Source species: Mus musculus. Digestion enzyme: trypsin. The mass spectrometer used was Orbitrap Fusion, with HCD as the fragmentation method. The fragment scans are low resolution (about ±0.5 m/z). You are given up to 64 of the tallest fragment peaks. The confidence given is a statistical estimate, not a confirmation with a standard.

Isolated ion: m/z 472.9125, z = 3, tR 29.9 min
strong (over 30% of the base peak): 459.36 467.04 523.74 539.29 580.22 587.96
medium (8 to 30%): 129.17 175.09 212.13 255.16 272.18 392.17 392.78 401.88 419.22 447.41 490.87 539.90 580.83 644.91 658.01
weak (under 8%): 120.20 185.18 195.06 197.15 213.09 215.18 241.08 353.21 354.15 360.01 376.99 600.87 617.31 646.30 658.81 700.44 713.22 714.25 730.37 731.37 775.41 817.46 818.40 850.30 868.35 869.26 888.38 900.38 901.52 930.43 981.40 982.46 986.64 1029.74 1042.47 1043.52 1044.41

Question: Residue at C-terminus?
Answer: R, that is, arginine.

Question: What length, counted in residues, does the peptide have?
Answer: The peptide is 11 residues long.

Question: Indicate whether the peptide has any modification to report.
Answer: No, there is none to report.

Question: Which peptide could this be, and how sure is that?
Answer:
  QELEDRNIFPR, secure

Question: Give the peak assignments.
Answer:
m/z 120.20: F immonium
m/z 175.09: y1
m/z 241.08: b2-NH3
m/z 255.16: y2-NH3
m/z 272.18: y2
m/z 353.21: b3-H2O
m/z 354.15: b3-NH3
m/z 401.88: y6++
m/z 419.22: y3
m/z 459.36: y7++
m/z 467.04: prec-H2O+++
m/z 490.87: b8-H2O++
m/z 523.74: y8++
m/z 580.22: y9++
m/z 644.91: y10++
m/z 646.30: y5
m/z 868.35: b7-NH3
m/z 869.26: b7-NH3 isotope
m/z 981.40: b8-NH3
m/z 982.46: b8-NH3 isotope

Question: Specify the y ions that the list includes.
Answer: y1, y2, y3, y5, y6, y7, y8, y9 and y10.

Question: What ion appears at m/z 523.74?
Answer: Ion: y8++. m/z: 523.74. Corresponds to the last 8 residues (EDRNIFPR), charge 2+.